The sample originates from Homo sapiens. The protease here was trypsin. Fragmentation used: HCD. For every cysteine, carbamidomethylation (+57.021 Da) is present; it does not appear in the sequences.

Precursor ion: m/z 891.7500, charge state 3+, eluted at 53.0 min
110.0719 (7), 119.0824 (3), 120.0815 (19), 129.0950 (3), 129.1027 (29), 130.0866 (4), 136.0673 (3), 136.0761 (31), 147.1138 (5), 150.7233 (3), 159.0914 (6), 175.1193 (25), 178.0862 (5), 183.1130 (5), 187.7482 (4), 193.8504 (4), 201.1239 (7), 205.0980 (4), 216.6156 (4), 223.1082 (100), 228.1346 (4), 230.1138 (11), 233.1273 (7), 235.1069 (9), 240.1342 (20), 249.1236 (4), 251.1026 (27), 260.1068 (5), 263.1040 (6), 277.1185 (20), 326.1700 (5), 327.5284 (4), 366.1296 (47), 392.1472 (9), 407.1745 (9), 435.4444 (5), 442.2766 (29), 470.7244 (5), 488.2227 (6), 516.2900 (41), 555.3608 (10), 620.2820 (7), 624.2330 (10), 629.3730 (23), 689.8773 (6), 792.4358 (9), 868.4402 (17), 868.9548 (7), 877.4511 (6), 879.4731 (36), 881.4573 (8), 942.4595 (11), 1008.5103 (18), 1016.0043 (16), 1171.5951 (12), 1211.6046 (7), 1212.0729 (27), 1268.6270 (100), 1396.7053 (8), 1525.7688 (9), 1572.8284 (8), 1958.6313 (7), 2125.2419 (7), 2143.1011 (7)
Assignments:
175.1193: y1+ +R
516.2900: y5+
629.3730: y6+ +I
792.4358: y7+ +Y
879.4731: y8+ +S
1008.5103: y9+ +E
1268.6270: y11+ +PY
1525.7688: y13+ +EK
1016.0043: y17++
251.1026: b2+ +SY
366.1296: b3+ +D
868.4402: y15-NH3++
624.2330: b5-H2O+
223.1082: a2+
228.1346: int QV
235.1069: int DF-CO
249.1236: int FE-CO
260.1068: int MQ
263.1040: int DF
277.1185: int FE
392.1472: int DFE
407.1745: int FMQ
120.0815: immonium F
136.0761: immonium Y
Sequence: SYDFEFMQVEKPYESYIGANVR at M+1
Conf.: highly likely
Other candidates: none
Elemental formula: C122H174N28O38S | Theoretical neutral mass: 2671.2265 Da | Protein match: Vacuolar protein sorting-associated protein 26A (VPS26A, O75436) | Species: Homo sapiens | Order not fixed by the main ion series: S1-Y2, F4-E5, F6-V9, E10-K11, P12-Y13, G18-V21